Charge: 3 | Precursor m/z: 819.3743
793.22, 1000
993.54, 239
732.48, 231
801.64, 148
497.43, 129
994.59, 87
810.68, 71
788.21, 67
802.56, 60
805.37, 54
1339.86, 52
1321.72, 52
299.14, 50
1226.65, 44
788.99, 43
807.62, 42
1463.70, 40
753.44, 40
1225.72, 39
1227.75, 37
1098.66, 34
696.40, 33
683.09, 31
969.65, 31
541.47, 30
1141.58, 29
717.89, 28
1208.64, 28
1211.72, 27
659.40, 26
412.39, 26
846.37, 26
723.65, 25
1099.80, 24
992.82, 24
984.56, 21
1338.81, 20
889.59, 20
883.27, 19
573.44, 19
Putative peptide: NYQDGNITTNENVPSYEAQYK(+8), tentative, 60% / something unlisted, tentative, 40%
Observed mass: 2455.101 Da
Fragment assignments:
497.43 y8^2
659.40 y11-H2O^2
683.09 b12^2
732.48 b13^2
805.37 b7
993.54 y8
994.59 y8 13C
1463.70 b13

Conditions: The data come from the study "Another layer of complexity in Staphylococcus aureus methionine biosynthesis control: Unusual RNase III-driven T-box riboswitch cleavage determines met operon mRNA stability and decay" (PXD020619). Sample origin: Staphylococcus aureus subsp. aureus str. Newman. Conditions of this sample: strain: Newman; material: cells; medium: chemically defined medium without methionine; treatment: methionine addition after methionine deprivation; dose: 10 mM methionine. The protein sample was treated with trypsin for digestion. The fragment scans are low resolution (about ±0.5 m/z).